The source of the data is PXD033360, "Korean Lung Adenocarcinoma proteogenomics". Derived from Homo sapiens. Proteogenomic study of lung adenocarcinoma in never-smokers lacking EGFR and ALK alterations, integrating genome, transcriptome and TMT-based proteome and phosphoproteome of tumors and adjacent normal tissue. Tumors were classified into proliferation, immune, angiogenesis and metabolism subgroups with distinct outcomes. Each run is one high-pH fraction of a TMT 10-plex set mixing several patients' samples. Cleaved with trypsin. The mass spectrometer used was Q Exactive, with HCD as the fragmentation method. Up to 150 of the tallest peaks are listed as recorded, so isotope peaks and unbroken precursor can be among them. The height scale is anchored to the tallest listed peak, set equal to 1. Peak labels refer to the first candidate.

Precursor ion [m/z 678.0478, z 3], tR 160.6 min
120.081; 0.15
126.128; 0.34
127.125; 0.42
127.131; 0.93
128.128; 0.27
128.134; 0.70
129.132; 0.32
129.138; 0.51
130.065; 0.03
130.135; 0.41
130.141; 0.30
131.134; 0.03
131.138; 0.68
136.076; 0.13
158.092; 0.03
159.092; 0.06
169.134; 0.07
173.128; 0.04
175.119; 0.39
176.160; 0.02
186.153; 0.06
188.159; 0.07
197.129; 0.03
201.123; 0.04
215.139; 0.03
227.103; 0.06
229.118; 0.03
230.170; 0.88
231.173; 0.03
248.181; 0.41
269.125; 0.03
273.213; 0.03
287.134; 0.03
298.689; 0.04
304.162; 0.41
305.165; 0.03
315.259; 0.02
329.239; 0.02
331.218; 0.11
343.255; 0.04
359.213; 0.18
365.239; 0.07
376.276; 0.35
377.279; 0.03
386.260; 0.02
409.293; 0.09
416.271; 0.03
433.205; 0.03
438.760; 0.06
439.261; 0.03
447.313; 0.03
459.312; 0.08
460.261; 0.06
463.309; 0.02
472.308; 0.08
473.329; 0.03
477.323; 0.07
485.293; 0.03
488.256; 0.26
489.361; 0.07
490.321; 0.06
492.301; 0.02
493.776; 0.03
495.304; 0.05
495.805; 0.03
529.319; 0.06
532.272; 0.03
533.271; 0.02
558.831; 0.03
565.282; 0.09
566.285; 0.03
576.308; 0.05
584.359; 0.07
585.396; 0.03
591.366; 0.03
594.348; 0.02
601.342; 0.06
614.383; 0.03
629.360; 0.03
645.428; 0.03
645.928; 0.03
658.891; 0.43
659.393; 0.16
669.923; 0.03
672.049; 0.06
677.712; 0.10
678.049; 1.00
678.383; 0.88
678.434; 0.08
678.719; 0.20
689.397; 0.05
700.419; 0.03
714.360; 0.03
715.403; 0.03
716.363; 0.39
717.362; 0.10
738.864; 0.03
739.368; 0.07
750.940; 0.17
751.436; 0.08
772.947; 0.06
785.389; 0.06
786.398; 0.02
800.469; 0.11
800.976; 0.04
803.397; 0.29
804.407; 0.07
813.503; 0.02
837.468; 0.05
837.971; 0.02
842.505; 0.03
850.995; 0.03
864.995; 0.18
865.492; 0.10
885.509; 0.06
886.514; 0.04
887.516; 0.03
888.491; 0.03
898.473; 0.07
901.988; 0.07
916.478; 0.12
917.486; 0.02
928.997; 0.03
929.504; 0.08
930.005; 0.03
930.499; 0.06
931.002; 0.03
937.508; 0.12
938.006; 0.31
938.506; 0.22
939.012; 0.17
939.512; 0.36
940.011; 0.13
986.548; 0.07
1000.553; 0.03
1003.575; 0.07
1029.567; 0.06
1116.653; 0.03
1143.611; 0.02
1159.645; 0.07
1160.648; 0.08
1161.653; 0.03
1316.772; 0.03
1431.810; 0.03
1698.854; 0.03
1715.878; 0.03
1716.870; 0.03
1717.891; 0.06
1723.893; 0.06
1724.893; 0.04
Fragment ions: reporter (126.128); reporter (127.125); reporter (127.131); reporter (128.128); reporter (128.134); reporter (129.132); reporter (129.138); reporter (130.135); reporter (130.141); reporter (131.134); reporter (131.138); y1-17 (158.092); internal-SI-28 (173.128); y1 (175.119); internal-SI (201.123); internal-ID (229.118); tag ion (230.170); tag ion iso1 (231.173); y2-17 (287.134); y2 (304.162); y2 iso1 (305.165); a1 (331.218); b1 (359.213); y3 (433.205); a2 (460.261); internal-NK(tmt) (472.308); b2 (488.256); y6-17^2 (493.776); y4 (532.272); y7^2 (558.831); internal-LNK(tmt) (585.396); b3 (601.342); y9^2 (658.891); y9^2 iso1 (659.393); precursor-18^3 (672.049); precursor^3 (678.049); precursor^3 iso1 (678.383); precursor^3 iso2 (678.719); internal-NK(tmt)VE (700.419); b4 (716.363); b4 iso1 (717.362); b9^2 (750.940); b9^2 iso1 (751.436); y11^2 (772.947); b5-18 (785.389); b5-18 iso1 (786.398); b10^2 (800.469); b10^2 iso1 (800.976); b5 (803.397); b5 iso1 (804.407); y12^2 (837.468); y12^2 iso1 (837.971); b11^2 (864.995); b11^2 iso1 (865.492); a6 (888.491); b6-18 (898.473); b6 (916.478); b6 iso1 (917.486); b12^2 (929.504); b12^2 iso1 (930.005); b12^2 iso2 (930.499); b12^2 iso3 (931.002); y6-17 (986.548); y6 (1003.575); b7 (1029.567); y7 (1116.653); b8 (1143.611); y9 (1316.772); y10 (1431.810)
Interpretation: (tmt)-EEIDSILNK(tmt)VEER [0.99]
Mods: a TMT 6/10/11-plex tag on the N-terminus and a TMT 6/10/11-plex tag on K9; Formula: C82[13C]8H152N20[15N]2O30; Calculated monoisotopic mass: 2031.1254 Da; Precursor mass error: -1.9 ppm; Matched intensity: 70%; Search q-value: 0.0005; Protein: Spermine synthase (SMS, P52788); Species: Homo sapiens